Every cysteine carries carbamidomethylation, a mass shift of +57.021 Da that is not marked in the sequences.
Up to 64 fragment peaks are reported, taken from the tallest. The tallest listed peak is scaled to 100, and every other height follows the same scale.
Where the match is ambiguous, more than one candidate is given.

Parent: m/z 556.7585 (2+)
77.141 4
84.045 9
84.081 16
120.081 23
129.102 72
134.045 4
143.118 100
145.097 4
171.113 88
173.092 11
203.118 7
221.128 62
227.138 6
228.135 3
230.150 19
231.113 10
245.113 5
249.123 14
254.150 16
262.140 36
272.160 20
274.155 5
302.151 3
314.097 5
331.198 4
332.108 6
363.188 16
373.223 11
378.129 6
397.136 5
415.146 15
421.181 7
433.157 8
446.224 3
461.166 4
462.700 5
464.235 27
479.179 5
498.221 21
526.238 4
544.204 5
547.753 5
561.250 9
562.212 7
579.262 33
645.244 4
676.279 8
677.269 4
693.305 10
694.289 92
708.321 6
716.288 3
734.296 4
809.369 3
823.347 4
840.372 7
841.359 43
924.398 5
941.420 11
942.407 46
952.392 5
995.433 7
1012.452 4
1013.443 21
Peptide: VATFN[Deamidated]DTTKD
How sure: secure, 99%
Next best: none
Elemental formula: C47H73N11O20
Precursor error: -0.8 ppm
Source protein: Putative immunoreactive 43 kDa antigen PG32 (PBR_2501, D8DZE1)
Protein's organism: Segatella baroniae
Observed mass: 1111.502 Da
Assigned peaks:
- Imm-K-NH3, 84.081
- Imm-F, 120.081
- y1, 134.045
- a2, 143.118
- int(AT-CO), 145.097
- b2, 171.113
- int(AT), 173.092
- int(TF-CO), 221.128
- int(TK), 230.150
- int(TF-H2O), 231.113
- y2-NH3, 245.113
- int(TF), 249.123
- b3-H2O, 254.150
- y2, 262.140
- b3, 272.160
- int(N[Deamidated]DT-H2O), 314.097
- int(TTK), 331.198
- int(N[Deamidated]DT), 332.108
- y3, 363.188
- int(FN[Deamidated]D), 378.129
- y7++, 421.181
- int(N[Deamidated]DTT), 433.157
- y4-H2O, 446.224
- y8-H2O++, 462.700
- y4, 464.235
- int(TFN[Deamidated]D), 479.179
- y9-H2O++, 498.221
- precursor-H2O++, 547.753
- y5-H2O, 561.250
- y5, 579.262
- y6-H2O, 676.279
- y6-NH3, 677.269
- y6, 694.289
- y7-H2O, 823.347
- y7, 841.359
- y8-H2O, 924.398
- y8, 942.407
- y9-H2O, 995.433
- y9, 1013.443

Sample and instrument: Sample source (organism): Segatella baroniae B14. Conditions of this sample: strain: B14; material: cells; medium: M2-B. Peptides were produced with trypsin as the protease. Instrument: Q Exactive HF; fragmentation: HCD.